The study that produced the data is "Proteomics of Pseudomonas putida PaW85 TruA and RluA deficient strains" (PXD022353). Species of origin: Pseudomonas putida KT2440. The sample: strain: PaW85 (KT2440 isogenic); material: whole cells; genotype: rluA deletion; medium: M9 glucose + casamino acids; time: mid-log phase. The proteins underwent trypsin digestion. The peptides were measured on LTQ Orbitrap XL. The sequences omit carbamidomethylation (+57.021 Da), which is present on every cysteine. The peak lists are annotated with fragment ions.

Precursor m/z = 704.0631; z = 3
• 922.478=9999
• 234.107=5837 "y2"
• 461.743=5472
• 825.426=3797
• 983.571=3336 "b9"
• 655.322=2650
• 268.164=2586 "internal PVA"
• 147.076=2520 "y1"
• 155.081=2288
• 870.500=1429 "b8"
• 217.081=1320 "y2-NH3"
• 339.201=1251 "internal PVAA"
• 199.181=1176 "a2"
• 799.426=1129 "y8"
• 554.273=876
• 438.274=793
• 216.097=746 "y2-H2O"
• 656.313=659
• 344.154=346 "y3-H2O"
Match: LLGEKLESILAGSPVAAVQSQ
Probability correct: 90%
Formula: C93H160N24O31
Mass error: -0.3 ppm
Bond coverage: 5 of 20
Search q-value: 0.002
Protein's organism: Pseudomonas putida
Measured neutral mass: 2109.167 Da
Order not fixed by the main ion series: L1-S8, L10-S13, P14-Q19
Likely interfering peptide: YDLNFAEYGIPGLTFMTR (3+, m/z 703.34): 554.273 y4, 655.322 y5, 825.426 y7, 922.478 y8